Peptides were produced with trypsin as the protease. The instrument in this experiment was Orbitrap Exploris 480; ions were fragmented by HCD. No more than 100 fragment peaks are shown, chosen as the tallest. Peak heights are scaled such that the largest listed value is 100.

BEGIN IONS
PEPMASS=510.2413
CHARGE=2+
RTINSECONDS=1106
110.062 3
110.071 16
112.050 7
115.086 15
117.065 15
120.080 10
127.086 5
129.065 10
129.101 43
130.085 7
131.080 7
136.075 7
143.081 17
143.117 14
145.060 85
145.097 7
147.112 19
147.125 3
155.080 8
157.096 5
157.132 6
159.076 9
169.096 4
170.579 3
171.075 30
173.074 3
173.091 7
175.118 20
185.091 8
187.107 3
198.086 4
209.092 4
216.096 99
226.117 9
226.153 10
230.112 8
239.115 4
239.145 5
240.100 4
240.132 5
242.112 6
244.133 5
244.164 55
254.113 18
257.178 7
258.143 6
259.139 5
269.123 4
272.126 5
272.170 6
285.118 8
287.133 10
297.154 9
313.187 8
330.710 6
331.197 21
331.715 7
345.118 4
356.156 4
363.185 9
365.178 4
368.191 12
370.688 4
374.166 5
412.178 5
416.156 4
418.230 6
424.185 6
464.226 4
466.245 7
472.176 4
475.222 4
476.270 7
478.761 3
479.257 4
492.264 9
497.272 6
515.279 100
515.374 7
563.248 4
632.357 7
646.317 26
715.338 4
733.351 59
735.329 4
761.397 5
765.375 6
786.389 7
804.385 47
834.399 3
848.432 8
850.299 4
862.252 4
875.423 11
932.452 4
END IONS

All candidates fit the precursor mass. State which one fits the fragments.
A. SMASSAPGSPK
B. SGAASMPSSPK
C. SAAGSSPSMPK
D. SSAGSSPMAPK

Select B (SGAASMPSSPK). Matched b and y ions by option: 4 for A, 15 for B, 9 for C and 3 for D.

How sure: almost certain
Explained peaks: 147.112 (y_1) | 244.164 (y_2) | 331.197 (y_3) | 418.230 (y_4) | 515.279 (y_5) | 258.143 (y_5^2) | 646.317 (y_6) | 733.351 (y_7) | 804.385 (y_8) | 875.423 (y_9) | 932.452 (y_10) | 145.060 (b_2) | 216.096 (b_3) | 287.133 (b_4) | 374.166 (b_5) | 129.101 (y_1-18) | 130.085 (y_1-17) | 226.153 (y_2-18) | 313.187 (y_3-18) | 497.272 (y_5-18) | 715.338 (y_7-18) | 198.086 (b_3-18) | 269.123 (b_4-18) | 356.156 (b_5-18) | 117.065 (a_2) | 259.139 (a_4) | 115.086 (AA-28 internal) | 129.065 (GA internal) | 131.080 (AS-28 internal) | 143.081 (AA internal) | 157.096 (PS-28 internal) | 159.076 (AS internal) | 185.091 (PS internal) | 230.112 (AAS internal)